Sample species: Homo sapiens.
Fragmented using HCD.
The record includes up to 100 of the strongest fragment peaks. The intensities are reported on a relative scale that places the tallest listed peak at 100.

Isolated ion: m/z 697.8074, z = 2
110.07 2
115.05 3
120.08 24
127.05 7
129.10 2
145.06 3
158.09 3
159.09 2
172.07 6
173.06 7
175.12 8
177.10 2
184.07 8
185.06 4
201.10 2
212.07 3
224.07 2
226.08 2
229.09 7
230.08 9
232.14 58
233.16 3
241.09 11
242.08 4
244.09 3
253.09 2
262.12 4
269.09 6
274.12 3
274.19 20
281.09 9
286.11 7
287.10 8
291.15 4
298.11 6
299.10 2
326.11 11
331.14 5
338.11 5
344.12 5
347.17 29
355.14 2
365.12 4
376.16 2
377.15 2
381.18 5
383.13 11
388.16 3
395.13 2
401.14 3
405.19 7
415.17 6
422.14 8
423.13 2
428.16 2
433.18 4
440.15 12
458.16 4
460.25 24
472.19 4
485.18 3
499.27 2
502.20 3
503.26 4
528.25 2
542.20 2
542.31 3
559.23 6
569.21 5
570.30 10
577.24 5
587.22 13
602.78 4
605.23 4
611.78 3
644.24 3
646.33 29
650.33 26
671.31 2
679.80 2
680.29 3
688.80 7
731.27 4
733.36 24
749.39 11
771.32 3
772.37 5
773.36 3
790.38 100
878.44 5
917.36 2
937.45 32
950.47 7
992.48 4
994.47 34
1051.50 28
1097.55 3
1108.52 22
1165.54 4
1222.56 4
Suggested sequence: GDGGGGGFGSWLDGR (confidence 0.99)
PTMs: none
Share of listed intensity explained: 69%
Cleavages seen: 13 of 14
Protein match: Coiled-coil domain-containing protein 43 (CCDC43, Q96MW1)
Position in protein: 15-29
Taxon: Homo sapiens
Measured neutral mass: 1393.600 Da
Order taken from the database: G1-D2
Assigned peaks:
| m/z | ion |
|---|---|
| 175.12 | y1 |
| 232.14 | y2 |
| 347.17 | y3 |
| 460.25 | y4 |
| 646.33 | y5 |
| 733.36 | y6 |
| 790.38 | y7 |
| 937.45 | y8 |
| 994.47 | y9 |
| 1051.50 | y10 |
| 1108.52 | y11 |
| 1165.54 | y12 |
| 1222.56 | y13 |
| 611.78 | y13++ |
| 173.06 | b2 |
| 230.08 | b3 |
| 287.10 | b4 |
| 344.12 | b5 |
| 401.14 | b6 |
| 458.16 | b7 |
| 605.23 | b8 |
| 158.09 | y1-NH3 |
| 772.37 | y7-H2O |
| 773.36 | y7-NH3 |
| 602.78 | y13-H2O++ |
| 212.07 | b3-H2O |
| 269.09 | b4-H2O |
| 326.11 | b5-H2O |
| 383.13 | b6-H2O |
| 440.15 | b7-H2O |
| 587.22 | b8-H2O |
| 644.24 | b9-H2O |
| 731.27 | b10-H2O |
| 917.36 | b11-H2O |
| 145.06 | a2 |
| 577.24 | a8 |
| 688.80 | p-H2O++ |
| 115.05 | internal GG |
| 172.07 | internal GGG |
| 229.09 | internal GGGG |
| 262.12 | internal GGF |
| 274.12 | internal SW |
| 331.14 | internal GSW |
| 120.08 | Imm-F |
| 159.09 | Imm-W |